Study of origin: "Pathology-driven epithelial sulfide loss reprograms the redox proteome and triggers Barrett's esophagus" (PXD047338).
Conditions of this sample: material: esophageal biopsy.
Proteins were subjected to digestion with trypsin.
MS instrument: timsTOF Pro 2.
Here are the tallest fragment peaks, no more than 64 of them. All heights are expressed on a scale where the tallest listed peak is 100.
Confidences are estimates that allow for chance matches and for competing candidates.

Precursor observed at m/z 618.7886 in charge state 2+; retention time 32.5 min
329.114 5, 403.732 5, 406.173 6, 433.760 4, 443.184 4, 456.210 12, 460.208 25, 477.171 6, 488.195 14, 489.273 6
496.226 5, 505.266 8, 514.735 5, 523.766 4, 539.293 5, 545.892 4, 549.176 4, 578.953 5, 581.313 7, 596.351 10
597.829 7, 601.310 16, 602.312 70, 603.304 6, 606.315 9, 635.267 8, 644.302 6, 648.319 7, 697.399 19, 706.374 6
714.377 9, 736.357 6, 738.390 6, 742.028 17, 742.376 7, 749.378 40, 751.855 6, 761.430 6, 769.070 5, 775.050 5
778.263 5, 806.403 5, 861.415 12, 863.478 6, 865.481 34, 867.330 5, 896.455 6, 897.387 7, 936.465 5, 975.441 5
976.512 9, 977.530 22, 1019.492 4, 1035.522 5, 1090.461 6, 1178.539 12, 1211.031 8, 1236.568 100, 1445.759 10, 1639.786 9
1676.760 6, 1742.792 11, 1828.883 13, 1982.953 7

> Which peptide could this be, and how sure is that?
1. SGDDLFPKDDK [near certain, 99%]

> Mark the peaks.
456.210  int PKDD
488.195  b_5
505.266  y_4
602.312  y_5
635.267  b_6
749.378  y_6
975.441  b_9
1090.461  b_10
1236.568  precursor

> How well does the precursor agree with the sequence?
The error is -3.5 ppm, given a calculated m/z of 618.7908.

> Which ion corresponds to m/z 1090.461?
The annotation at m/z 1090.461 is b_10, which stands for the first 10 residues (SGDDLFPKDD), charge 1+.

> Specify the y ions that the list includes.
y4, y5 and y6.

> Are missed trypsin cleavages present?
1 found, after K8.